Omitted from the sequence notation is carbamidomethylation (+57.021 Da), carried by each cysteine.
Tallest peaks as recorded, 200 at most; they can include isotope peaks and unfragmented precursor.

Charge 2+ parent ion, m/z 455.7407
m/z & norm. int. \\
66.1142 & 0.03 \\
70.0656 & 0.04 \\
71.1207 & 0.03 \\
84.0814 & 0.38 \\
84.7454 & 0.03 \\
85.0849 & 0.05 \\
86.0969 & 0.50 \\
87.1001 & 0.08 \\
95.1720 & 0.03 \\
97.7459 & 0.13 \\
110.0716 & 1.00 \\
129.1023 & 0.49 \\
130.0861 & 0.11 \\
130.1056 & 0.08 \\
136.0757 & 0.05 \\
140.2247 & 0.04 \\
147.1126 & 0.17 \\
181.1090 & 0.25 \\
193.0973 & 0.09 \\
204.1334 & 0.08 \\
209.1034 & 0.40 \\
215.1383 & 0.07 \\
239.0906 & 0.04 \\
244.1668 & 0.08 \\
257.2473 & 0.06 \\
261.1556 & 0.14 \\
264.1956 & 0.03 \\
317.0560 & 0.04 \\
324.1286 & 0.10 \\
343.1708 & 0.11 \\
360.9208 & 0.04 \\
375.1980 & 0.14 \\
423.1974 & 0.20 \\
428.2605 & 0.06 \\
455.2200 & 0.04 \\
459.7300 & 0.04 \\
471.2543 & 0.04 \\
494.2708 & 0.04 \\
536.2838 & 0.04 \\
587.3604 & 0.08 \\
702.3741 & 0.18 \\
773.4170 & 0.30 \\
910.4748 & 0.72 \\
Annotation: [(147.1126, "y1 +K"), (204.1334, "y2 +G"), (261.1556, "y3 +G"), (375.1980, "y4 +N"), (587.3604, "y6 +VI"), (702.3741, "y7 +D"), (773.4170, "y8 +A"), (209.1034, "b2 +HA"), (324.1286, "b3 +D"), (423.1974, "b4 +V"), (536.2838, "b5 +I"), (129.1023, "y1-H2O"), (130.0861, "y1-NH3"), (471.2543, "y5-NH3"), (181.1090, "a2"), (910.4748, "parent"), (84.0814, "imm K-NH3"), (86.0969, "imm L/I"), (110.0716, "imm H"), (85.0849, "imm K-NH3 13C"), (87.1001, "imm L/I 13C"), (130.1056, "y1-H2O 13C")]
Best candidate: HADVINGGK
Certainty: 99%
Other contenders: none close
Chemical formula: C38H63N13O13
Precursor error: +0.0 ppm
Share of listed intensity explained: 83%
Backbone bonds with an ion: 8 of 8
Source protein: Alpha-1,2-mannosidase, putative (SAMN05444388_105105, A0A1M5NS02)
Protein positions: 754-762
Organism: Flavobacterium johnsoniae
Stretches of unproven order: none

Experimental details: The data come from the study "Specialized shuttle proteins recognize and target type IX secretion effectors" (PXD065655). This one is from Flavobacterium johnsoniae. The sample: strain: CJ1827 (streptomycin-resistant derivative of ATCC 17061); material: cell lysate; medium: Casitone Yeast Extract (CYE); extract: anti-GFP co-immunoprecipitation after DSSO cross-linking. Proteolysis was carried out with trypsin. The peptides were measured on Q Exactive Plus. Note that fragments of known charge are reported as if singly charged.